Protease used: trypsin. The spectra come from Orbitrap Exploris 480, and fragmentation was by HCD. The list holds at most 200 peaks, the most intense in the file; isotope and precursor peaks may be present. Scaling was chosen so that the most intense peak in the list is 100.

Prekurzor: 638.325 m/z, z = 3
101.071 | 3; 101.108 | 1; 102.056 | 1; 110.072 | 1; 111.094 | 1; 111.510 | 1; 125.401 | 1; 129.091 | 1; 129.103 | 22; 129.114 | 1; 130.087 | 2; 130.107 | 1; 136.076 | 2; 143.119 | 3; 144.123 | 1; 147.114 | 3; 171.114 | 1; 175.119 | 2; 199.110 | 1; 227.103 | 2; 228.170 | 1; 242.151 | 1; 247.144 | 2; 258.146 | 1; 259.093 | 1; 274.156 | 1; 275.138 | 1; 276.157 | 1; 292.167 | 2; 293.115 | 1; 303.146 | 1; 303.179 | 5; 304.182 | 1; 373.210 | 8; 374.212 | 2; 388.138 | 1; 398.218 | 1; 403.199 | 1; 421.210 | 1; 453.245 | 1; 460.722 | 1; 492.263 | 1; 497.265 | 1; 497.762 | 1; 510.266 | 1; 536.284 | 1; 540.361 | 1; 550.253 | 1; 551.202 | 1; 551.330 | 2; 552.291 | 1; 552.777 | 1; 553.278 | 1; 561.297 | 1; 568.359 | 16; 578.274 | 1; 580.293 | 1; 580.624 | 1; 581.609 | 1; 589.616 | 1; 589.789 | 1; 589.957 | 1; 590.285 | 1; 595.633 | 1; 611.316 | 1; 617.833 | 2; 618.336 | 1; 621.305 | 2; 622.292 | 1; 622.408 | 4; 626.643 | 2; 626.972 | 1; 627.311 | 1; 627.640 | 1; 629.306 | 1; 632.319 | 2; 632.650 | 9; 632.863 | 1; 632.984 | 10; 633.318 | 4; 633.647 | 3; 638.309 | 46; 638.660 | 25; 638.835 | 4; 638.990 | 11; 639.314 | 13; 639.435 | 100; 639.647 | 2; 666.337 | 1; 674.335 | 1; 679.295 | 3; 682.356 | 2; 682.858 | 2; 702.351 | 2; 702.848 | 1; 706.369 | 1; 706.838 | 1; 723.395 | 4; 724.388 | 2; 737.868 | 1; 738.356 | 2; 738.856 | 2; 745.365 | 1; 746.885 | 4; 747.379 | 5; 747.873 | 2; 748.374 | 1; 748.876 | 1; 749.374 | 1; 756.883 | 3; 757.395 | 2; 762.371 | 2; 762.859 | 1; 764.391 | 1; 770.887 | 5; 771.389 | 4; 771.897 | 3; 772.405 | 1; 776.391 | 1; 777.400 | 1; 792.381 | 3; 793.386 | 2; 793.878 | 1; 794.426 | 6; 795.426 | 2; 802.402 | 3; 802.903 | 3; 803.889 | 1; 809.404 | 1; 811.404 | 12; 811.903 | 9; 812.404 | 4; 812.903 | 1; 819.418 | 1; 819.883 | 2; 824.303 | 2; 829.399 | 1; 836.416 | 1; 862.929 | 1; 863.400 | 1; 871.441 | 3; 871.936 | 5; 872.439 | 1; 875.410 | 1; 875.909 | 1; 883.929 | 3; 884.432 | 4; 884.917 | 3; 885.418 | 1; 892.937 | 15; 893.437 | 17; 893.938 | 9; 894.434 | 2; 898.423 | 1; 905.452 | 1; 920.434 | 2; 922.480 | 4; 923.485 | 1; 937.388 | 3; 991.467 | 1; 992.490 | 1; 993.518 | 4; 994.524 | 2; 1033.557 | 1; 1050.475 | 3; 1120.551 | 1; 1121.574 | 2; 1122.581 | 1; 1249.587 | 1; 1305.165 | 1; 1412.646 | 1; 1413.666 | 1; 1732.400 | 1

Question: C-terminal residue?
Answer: Lysine, i.e. K.

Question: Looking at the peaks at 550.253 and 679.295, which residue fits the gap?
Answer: Peak-to-peak difference 129.042; matches glutamate (E), residue mass 129.043.

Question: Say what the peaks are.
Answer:
147.114	y1
276.157	y2
373.210	y3
510.266	y4
723.395	y6
794.426	y7
922.480	y8
993.518	y9
497.265	y9++
1121.574	y10
561.297	y10++
617.833	y11++
682.356	y12++
746.885	y13++
811.404	y14++
892.937	y15++
292.167	b2
421.210	b3
550.253	b4
679.295	b5
792.381	b6
920.434	b7
460.722	b7++
991.467	b8
702.351	b12++
770.887	b13++
819.418	b14++
883.929	b15++
129.103	y1-H2O
130.087	y1-NH3
258.146	y2-H2O
492.263	y4-H2O
706.369	y6-NH3
905.452	y8-NH3
552.291	y10-H2O++
552.777	y10-NH3++
737.868	y13-H2O++
738.356	y13-NH3++
802.402	y14-H2O++
802.903	y14-NH3++
884.432	y15-NH3++
274.156	b2-H2O
275.138	b2-NH3
403.199	b3-H2O
762.371	b13-NH3++
875.410	b15-NH3++
101.108	a1
764.391	a6
632.319	precursor-H2O+++
632.650	precursor-NH3+++
199.110	internal PE-CO
227.103	internal PE
242.151	internal LQ
259.093	internal EE
293.115	internal YE
388.138	internal EEE
551.202	internal YEEE
101.071	immonium Q
102.056	immonium E
110.072	immonium H
129.114	immonium R
136.076	immonium Y
130.107	y1-H2O isotope
374.212	y3 isotope
497.762	y9++ isotope
553.278	y10-NH3++ isotope
618.336	y11++ isotope
632.984	precursor-NH3+++ isotope
633.318	precursor-NH3+++ 2nd isotope
633.647	precursor-NH3+++ 3rd isotope
682.858	y12++ isotope
702.848	b12++ isotope
738.856	y13-NH3++ isotope
771.389	b13++ isotope
771.897	b13++ 2nd isotope
772.405	b13++ 3rd isotope
793.386	b6 isotope
795.426	y7 isotope
811.903	y14++ isotope
812.404	y14++ 2nd isotope
812.903	y14++ 3rd isotope
875.909	b15-NH3++ isotope
893.437	y15++ isotope
893.938	y15++ 2nd isotope
894.434	y15++ 3rd isotope
923.485	y8 isotope
994.524	y9 isotope
1122.581	y10 isotope

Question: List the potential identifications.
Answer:
1) KYEEELQAQAGRHPEK: almost certain